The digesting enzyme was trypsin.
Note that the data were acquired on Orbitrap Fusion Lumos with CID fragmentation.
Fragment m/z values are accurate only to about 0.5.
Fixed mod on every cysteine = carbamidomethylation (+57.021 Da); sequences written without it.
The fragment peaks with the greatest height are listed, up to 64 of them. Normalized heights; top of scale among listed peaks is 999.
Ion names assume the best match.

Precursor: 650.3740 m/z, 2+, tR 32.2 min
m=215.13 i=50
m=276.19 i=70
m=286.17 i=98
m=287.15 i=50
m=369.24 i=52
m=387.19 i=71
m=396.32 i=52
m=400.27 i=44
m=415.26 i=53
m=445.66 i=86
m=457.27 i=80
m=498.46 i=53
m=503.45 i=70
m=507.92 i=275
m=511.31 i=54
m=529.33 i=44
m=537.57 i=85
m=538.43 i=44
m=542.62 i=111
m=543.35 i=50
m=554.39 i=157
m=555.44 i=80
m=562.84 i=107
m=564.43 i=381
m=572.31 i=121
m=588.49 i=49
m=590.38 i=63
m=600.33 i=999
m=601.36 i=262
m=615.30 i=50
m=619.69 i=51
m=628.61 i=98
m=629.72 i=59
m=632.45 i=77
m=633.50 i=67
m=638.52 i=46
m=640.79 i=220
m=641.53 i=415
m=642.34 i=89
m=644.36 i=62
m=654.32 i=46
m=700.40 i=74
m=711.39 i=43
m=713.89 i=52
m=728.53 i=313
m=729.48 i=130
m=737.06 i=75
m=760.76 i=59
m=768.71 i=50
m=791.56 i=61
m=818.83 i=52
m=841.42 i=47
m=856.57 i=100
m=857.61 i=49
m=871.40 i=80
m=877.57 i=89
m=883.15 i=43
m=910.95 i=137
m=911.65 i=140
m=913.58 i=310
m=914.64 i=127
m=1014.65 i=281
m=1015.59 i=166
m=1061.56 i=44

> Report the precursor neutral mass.
1298.733 Da, found by subtracting 1.00728 from the m/z and multiplying the difference by 2.

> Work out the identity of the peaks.
276.19: y2; 503.45: y4; 600.33: y5; 728.53: y6; 856.57: y7; 913.58: y8; 457.27: y8^2; 1014.65: y9; 507.92: y9^2; 564.43: y10^2; 286.17: b3; 387.19: b4; 572.31: b6; 700.40: b7; 711.39: y6-17; 369.24: b4-18; 554.39: b6-18; 641.53: prec-18^2; 601.36: y5 M+1; 729.48: y6 M+1; 857.61: y7 M+1; 914.64: y8 M+1; 1015.59: y9 M+1

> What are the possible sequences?
TAITGQKPQVTR
Assignment confidence: confident, 99%

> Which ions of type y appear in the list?
y2, y4, y5, y6, y7, y8, y9 and y10.

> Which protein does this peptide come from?
Large ribosomal subunit protein uL5 (rplE, U1ETN9), residues 70 to 81.